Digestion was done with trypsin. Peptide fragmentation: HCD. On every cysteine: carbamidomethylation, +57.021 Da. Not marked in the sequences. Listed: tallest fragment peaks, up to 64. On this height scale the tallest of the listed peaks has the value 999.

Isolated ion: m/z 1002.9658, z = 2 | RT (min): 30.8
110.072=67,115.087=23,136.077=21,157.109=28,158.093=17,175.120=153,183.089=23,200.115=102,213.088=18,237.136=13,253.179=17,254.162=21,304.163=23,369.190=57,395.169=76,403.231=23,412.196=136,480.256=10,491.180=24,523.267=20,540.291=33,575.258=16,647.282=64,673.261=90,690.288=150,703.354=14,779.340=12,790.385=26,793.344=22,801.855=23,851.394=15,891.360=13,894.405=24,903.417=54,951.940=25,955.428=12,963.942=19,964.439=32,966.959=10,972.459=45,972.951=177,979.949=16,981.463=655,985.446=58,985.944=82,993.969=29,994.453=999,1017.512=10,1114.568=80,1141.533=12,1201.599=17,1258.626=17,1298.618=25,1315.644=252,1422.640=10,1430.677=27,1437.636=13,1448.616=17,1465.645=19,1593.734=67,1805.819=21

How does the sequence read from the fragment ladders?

Precursor record: m/z 1002.9658 | charge 2+ | neutral mass 2003.917 Da.

From the C-terminus, the y series, with water plus one proton (19.018) as its origin:
y1 175.120: +156.102 = R
y2 304.163: +129.043 = E
y3 403.231: +99.068 = V
y4 540.291: +137.060 = H
y5 703.354: +163.063 = Y
y6 790.385: +87.031 = S
y8 1017.512: +227.127 = possibly A + R, or L/I + N, or Q + V
y9 1114.568: +97.056 = P
y10 1201.599: +87.031 = S
y11 1258.626: +57.027 = G
y12 1315.644: +57.018 = G
y13 1430.677: +115.033 = D
y14 1593.734: +163.057 = Y
y16 1805.819: +212.085 = possibly D + P
Difference between MH+ and the last y ion: 199.11 = possibly A + Q

For the b series, read from the N-terminus and start from a proton (1.007):
b? 200.115: +199.108 = possibly A + Q
b? 412.196: +212.081 = possibly D + P
b? 575.258: +163.062 = Y
b? 690.288: +115.030 = D
b? 891.360: +201.072 = possibly N + S
b? 1465.645: +574.285 = a stretch of undetermined residues

That gives [gap 199.108][gap 212.081]YDGGSP[gap 227.127]SYHVER; these steps do not settle the rest.

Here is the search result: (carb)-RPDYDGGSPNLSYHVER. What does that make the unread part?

- (carb)-R: calculated 199.107, observed 199.108
- PD: calculated 212.080, observed 212.081
- NL: calculated 227.127, observed 227.127
Its calculated mass is 2003.909 Da, and the precursor gives 2003.917.

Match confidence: 99%
Fragment matches:
175.120 → y1
304.163 → y2
403.231 → y3
540.291 → y4
703.354 → y5
790.385 → y6
1017.512 → y8
1114.568 → y9
1201.599 → y10
1258.626 → y11
1315.644 → y12
1430.677 → y13
1593.734 → y14
1805.819 → y16
903.417 → y16^2
200.115 → b1
412.196 → b3
575.258 → b4
690.288 → b5
891.360 → b8
1465.645 → b13
801.855 → b14^2
851.394 → b15^2
157.109 → y1-18
158.093 → y1-17
523.267 → y4-17
1298.618 → y12-17
894.405 → y16-18^2
395.169 → b3-17
673.261 → b5-17
1448.616 → b13-17
793.344 → b14-17^2
993.969 → precursor-18^2
994.453 → precursor-17^2
213.088 → int(PD)
237.136 → int(HV)
491.180 → int(PDYD)
110.072 → imm. H
136.077 → imm. Y